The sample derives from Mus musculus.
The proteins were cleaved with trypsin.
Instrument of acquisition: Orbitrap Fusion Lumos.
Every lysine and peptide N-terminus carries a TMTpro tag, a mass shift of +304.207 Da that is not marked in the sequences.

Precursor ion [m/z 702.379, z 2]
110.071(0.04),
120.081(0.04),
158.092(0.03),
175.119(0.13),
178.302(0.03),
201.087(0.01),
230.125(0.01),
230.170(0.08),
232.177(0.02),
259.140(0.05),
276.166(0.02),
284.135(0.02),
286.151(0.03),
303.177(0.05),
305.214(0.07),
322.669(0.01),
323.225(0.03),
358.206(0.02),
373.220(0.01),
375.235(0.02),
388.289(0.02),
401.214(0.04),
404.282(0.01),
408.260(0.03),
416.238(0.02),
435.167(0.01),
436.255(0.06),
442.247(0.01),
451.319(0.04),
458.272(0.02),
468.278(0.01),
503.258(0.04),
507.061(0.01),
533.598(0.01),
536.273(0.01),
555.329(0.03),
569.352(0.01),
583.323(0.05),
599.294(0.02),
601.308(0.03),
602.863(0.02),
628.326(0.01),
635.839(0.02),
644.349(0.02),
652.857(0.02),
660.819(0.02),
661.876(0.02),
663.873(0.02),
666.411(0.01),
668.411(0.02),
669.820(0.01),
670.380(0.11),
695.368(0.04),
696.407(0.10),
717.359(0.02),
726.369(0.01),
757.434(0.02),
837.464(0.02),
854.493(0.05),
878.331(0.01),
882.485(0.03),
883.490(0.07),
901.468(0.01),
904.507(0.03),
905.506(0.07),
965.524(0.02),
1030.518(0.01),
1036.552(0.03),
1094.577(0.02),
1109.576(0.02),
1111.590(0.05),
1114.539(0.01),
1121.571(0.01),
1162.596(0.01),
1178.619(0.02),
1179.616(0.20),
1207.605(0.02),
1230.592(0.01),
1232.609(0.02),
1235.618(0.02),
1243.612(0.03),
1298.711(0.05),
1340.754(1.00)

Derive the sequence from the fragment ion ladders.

Precursor (2+) at m/z 702.379: neutral mass 1402.743 Da.

Series: y; read from: C-terminus; start: water plus a proton (19.018):
y1 175.119: +156.101 = R
y2 276.166: +101.047 = T
y3 375.235: +99.069 = V
From the last y ion to the whole peptide (MH+): 1028.52 = a stretch that the mass alone does not identify

Reading from the N-terminal end, the b series starts at a proton (1.007):
b1 436.255: +435.248 = M with the terminal +304.21
b2 583.323: +147.068 = F
b3 696.407: +113.084 = L/I
b4 882.485: +186.078 = W

Given the precursor mass, the b ion at 882.485 and the y ion at 375.235 break bonds that are 147.04 apart: M(+15.99)

Result: MFLWM(+15.99)VTR, 1402.743 Da (calculated). These steps cannot tell L from I.

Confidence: almost certain, 99%
Peaks accounted for: 120.081 is immonium F; 158.092 is y1-17; 175.119 is y1; 259.140 is y2-17; 276.166 is y2; 305.214 is tag ion; 358.206 is y3-17; 375.235 is y3; 408.260 is a1; 436.255 is b1; 458.272 is y4-64; 555.329 is a2; 583.323 is b2; 644.349 is y5-64; 668.411 is a3; 670.380 is precursor-64(2+); 696.407 is b3; 757.434 is y6-64; 854.493 is a4; 882.485 is b4; 904.507 is y7-64; 965.524 is b5-64